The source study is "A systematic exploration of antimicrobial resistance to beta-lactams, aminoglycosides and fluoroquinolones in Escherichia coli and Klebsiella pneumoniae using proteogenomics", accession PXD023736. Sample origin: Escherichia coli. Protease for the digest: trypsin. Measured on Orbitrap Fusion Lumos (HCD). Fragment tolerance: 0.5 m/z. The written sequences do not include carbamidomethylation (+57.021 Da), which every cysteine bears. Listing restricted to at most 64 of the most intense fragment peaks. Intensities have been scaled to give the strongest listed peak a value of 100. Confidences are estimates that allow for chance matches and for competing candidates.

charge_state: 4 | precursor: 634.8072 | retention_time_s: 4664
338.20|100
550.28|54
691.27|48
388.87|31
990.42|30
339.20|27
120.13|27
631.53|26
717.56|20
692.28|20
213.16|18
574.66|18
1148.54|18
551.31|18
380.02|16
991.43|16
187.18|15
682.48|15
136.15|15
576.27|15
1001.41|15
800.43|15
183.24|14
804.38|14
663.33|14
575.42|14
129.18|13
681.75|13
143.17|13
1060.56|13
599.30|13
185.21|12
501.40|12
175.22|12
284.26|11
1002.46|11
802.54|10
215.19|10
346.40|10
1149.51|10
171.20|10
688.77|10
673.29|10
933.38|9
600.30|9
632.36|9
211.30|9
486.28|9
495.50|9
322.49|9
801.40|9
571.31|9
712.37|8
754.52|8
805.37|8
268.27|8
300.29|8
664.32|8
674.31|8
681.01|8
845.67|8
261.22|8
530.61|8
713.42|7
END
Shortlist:
1. DW[Trp->Kynurenin]RNDIEGLATLFSNHIPDYR | 80%
2. anything else | 20%
Observed mass: 2535.200 Da
Fragment ions: y1+ 175.22; y2+ 338.20; y4+ 550.28; y5+ 663.33; y6+ 800.43; y8+ 1001.41; y8++ 501.40; y9+ 1148.54; y10++ 631.53; y11++ 681.75; y12++ 717.56; y14++ 802.54; b4+ 576.27; b5+ 691.27; b5++ 346.40; b6+ 804.38; b7+ 933.38; b8+ 990.42; imm. F 120.13; imm. Y 136.15; y4+ 13C 551.31; y5+ 13C 664.32; b5+ 13C 692.28; y6+ 13C 801.40; b6+ 13C 805.37; b8+ 13C 991.43; y8+ 13C 1002.46; y9+ 13C 1149.51